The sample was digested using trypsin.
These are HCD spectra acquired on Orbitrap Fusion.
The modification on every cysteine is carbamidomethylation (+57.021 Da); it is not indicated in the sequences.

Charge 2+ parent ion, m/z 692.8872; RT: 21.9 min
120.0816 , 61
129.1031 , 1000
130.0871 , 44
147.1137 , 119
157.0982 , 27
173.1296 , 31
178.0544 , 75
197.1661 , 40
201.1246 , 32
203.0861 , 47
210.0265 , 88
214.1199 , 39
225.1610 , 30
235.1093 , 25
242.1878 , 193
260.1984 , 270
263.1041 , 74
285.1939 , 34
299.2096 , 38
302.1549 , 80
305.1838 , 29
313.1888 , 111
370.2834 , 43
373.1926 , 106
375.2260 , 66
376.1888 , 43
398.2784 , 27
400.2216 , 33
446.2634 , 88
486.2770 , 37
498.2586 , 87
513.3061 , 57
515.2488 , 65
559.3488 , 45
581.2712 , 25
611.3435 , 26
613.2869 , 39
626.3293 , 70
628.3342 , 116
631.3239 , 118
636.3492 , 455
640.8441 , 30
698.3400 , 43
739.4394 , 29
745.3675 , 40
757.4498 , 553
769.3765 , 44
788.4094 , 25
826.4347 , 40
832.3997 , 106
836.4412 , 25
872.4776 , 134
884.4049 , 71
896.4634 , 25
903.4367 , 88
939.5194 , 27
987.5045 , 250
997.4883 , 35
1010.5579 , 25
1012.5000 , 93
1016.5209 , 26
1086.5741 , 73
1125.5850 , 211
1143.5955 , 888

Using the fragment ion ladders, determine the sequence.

Precursor: m/z 692.8872; charge: 2+; neutral mass: 1383.760 Da.

The y-ion series, read from the C-terminus, with a start of 19.018 (water plus a proton):
y1 147.1137: +128.0959 = K
y2 260.1984: +113.0847 = L/I
y3 375.2260: +115.0276 = D
y4 446.2634: +71.0374 = A
y5 559.3488: +113.0854 = L/I
y7 757.4498: +198.1010 = a gap consistent with P + T
y8 872.4776: +115.0278 = D
y9 987.5045: +115.0269 = D
y10 1086.5741: +99.0696 = V
y11 1143.5955: +57.0214 = G
MH+ exceeds the last y ion by 241.17, corresponding to a gap consistent with K + L/I

b series, N-terminal residue first, counted from a proton (1.007):
b2 242.1878: +241.1805 = a gap consistent with K + L/I
b3 299.2096: +57.0218 = G
b4 398.2784: +99.0688 = V
b5 513.3061: +115.0277 = D
b6 628.3342: +115.0281 = D
b8 826.4347: +198.1005 = a gap consistent with P + T
b9 939.5194: +113.0847 = L/I
b10 1010.5579: +71.0385 = A
b11 1125.5850: +115.0271 = D
From the final b ion to the full peptide (MH+, water subtracted): 241.17 = a gap consistent with K + L/I

That gives {241.1805}GVDD{198.1005}LADLK; these steps do not settle the rest. L = Leu or Ile.

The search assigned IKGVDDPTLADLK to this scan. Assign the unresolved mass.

IK accounts for the 241.1805 gap (calc. 241.179).
PT accounts for the 198.1005 gap (calc. 198.100).
The peptide's calculated mass is 1383.761 Da.

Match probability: 99%
Explained peaks:
129.1031	y1-H2O
1143.5955	y11
757.4498	y7
636.3492	y12 2+
260.1984	y2
987.5045	y9
1125.5850	b11
242.1878	b2
872.4776	y8
147.1137	y1
628.3342	b6
446.2634	y4
498.2586	internal-PTLAD
1086.5741	y10
375.2260	y3
513.3061	b5
559.3488	y5
130.0871	y1-NH3
370.2834	a4
826.4347	b8
299.2096	b3
285.1939	internal-KGV
400.2216	internal-KGVD
225.1610	b2-NH3
739.4394	y7-H2O
398.2784	b4
157.0982	internal-GV
939.5194	b9
611.3435	internal-PTLADL
1010.5579	b10